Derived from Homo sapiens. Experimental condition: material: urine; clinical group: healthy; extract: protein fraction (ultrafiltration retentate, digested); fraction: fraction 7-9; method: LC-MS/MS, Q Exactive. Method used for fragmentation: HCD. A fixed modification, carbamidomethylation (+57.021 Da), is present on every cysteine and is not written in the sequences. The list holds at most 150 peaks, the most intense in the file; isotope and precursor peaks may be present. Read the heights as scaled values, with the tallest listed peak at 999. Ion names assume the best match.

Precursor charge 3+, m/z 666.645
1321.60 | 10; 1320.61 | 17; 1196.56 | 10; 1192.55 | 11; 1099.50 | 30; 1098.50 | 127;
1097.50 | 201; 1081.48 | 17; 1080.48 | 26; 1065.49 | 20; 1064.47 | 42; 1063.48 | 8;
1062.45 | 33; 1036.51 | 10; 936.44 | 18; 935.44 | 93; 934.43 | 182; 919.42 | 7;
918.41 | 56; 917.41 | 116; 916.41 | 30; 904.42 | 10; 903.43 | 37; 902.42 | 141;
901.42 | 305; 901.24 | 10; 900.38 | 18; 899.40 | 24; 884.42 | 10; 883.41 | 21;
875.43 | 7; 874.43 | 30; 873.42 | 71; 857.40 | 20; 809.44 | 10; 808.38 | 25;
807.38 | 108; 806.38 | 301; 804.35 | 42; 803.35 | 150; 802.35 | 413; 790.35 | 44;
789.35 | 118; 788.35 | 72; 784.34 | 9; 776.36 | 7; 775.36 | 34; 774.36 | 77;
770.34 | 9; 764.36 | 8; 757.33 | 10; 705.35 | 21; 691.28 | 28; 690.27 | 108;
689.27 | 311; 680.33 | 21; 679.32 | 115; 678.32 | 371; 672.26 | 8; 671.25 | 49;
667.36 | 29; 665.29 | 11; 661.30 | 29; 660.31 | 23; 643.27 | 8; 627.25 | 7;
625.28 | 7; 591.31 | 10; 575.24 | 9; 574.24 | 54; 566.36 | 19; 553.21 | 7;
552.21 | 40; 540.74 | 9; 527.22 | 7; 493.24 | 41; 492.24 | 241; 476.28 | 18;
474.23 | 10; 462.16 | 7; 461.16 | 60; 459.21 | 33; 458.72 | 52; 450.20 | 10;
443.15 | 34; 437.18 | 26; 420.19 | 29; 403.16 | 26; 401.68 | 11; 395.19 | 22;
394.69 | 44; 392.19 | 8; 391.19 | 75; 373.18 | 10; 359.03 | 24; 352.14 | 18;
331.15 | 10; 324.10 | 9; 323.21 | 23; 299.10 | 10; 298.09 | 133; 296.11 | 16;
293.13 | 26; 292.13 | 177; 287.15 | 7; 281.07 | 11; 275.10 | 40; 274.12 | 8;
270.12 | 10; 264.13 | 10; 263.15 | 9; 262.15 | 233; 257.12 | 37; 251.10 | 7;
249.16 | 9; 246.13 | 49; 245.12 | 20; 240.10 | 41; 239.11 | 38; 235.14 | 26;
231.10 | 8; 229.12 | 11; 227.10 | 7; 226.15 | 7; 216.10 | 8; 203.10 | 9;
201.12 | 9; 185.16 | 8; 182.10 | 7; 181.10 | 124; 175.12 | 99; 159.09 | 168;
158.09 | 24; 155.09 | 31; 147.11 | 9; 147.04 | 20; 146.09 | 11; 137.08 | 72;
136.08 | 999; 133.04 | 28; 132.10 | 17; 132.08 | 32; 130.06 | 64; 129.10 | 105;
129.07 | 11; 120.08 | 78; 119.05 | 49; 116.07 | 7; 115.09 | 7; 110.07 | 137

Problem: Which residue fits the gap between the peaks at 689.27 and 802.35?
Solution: The step is 113.08; leucine or isoleucine (L/I) has residue mass 113.08 and matches it.

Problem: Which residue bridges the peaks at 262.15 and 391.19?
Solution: Delta = 129.04; match: glutamate (E) (residue mass 129.04).

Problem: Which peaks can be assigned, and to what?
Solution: 110.07 imm. H, 133.04 imm. C(cam), 136.08 imm. Y, 137.08 imm. Y iso1, 158.09 y1-NH3, 159.09 imm. W, 175.12 y1, 201.12 int(LD-CO), 203.10 int(TE-CO), 229.12 int(LD), 231.10 int(TE), 245.12 y2-NH3, 257.12 int(QQ), 262.15 y2, 263.15 y2 iso1, 264.13 int(YQ-CO), 292.13 int(YQ), 293.13 int(YQ) iso1, 296.11 int(CY-CO), 298.09 b2, 299.10 b2 iso1, 324.10 int(CY), 331.15 y5-NH3 2+, 373.18 y3-H2O, 391.19 y3, 394.69 y6-H2O 2+, 395.19 y6-H2O 2+ iso1, 401.68 b6 2+, 420.19 int(YQQ), 437.18 int(CYL), 443.15 b3-H2O, 458.72 y7-H2O 2+, 459.21 y7-H2O 2+ iso1, 461.16 b3, 462.16 b3 iso1, 474.23 y4-H2O, 492.24 y4, 493.24 y4 iso1, 540.74 y8-NH3 2+, 552.21 int(CYLD), 553.21 int(CYLD) iso1, 574.24 b4, 575.24 b4 iso1, 661.30 y5-NH3, 671.25 b5-H2O, 672.26 b5-H2O iso1, 678.32 y5, 679.32 y5 iso1, 680.33 y5 iso2, 689.27 b5, 690.27 b5 iso1, 691.28 b5 iso2, 774.36 a6, 775.36 a6 iso1, 776.36 a6 iso2, 784.34 b6-H2O, 789.35 y6-NH3, 790.35 y6-NH3 iso1, 802.35 b6, 803.35 b6 iso1, 804.35 b6 iso2, 806.38 y6, 807.38 y6 iso1, 808.38 y6 iso2, 873.42 a7, 874.43 a7 iso1, 875.43 a7 iso2, 883.41 b7-H2O, 901.42 b7, 902.42 b7 iso1, 903.43 b7 iso2, 904.42 b7 iso3, 916.41 y7-H2O, 917.41 y7-NH3, 918.41 y7-NH3 iso1, 919.42 y7-NH3 iso2, 934.43 y7, 935.44 y7 iso1, 936.44 y7 iso2, 1064.47 b8, 1065.49 b8 iso1, 1080.48 y8-NH3, 1081.48 y8-NH3 iso1, 1097.50 y8, 1098.50 y8 iso1, 1099.50 y8 iso2, 1192.55 b9, 1196.56 y9, 1320.61 b10, 1321.60 b10 iso1

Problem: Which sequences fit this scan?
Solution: HCYLDLVYQQWTESR
P(correct): 0.99

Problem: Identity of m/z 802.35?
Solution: That's b6 at m/z 802.35, in other words the first 6 residues (HCYLDL), charge 1+.

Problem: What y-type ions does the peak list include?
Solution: y1, y2, y3, y4, y5, y6, y7, y8 and y9.

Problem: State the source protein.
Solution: Pappalysin-2 (PAPPA2, Q9BXP8), residues 827 to 841.